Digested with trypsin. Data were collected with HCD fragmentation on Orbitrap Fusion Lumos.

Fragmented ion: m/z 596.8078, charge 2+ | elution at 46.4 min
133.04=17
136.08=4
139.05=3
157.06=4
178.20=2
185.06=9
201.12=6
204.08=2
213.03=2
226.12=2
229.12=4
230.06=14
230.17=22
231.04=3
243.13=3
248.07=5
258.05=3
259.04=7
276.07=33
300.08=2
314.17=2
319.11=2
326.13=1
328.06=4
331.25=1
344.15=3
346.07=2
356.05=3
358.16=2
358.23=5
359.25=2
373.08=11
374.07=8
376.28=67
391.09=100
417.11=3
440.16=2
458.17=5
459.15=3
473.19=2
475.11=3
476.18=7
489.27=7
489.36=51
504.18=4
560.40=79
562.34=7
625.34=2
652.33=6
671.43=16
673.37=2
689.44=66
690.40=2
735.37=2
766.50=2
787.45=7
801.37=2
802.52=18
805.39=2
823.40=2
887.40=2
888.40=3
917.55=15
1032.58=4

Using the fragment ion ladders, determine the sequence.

For precursor m/z 596.8078 and charge 2+: neutral mass 1191.601 Da.

Reading the y ions from the C-terminus, with water plus a proton (19.018) as the start:
y1 376.28: +357.26 = K(+229.16)
y2 489.36: +113.08 = L/I
y3 560.40: +71.04 = A
y4 689.44: +129.04 = E
y5 802.52: +113.08 = L/I
y6 917.55: +115.03 = D
y7 1032.58: +115.03 = D
Between the last y ion and the whole peptide (MH+): 160.03 = C(+57.02)

The b-ion series, read from the N-terminus, with a start of 1.007 (one proton):
b2 276.07: +275.06 = possibly C(+57.02) + D (order not shown)
b3 391.09: +115.02 = D
b4 504.18: +113.09 = L/I

The matching peptide is C(+57.02)DDLEALK(+229.16); 1191.601 Da is its calculated mass. The masses do not tell L from I, so that choice is not read from the ladders.

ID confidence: very high, 99%
Assigned peaks: 133.04 [a1]; 201.12 [int DL-CO]; 229.12 [int DL]; 230.17 [intact tag]; 243.13 [int LE]; 248.07 [a2]; 258.05 [b2-H2O]; 276.07 [b2]; 314.17 [int LEA]; 344.15 [int DDL]; 358.16 [int DLE]; 359.25 [y1-NH3]; 373.08 [b3-H2O]; 376.28 [y1]; 391.09 [b3]; 473.19 [int DDLE]; 476.18 [a4]; 489.36 [y2]; 504.18 [b4]; 560.40 [y3]; 671.43 [y4-H2O]; 689.44 [y4]; 802.52 [y5]; 917.55 [y6]; 1032.58 [y7]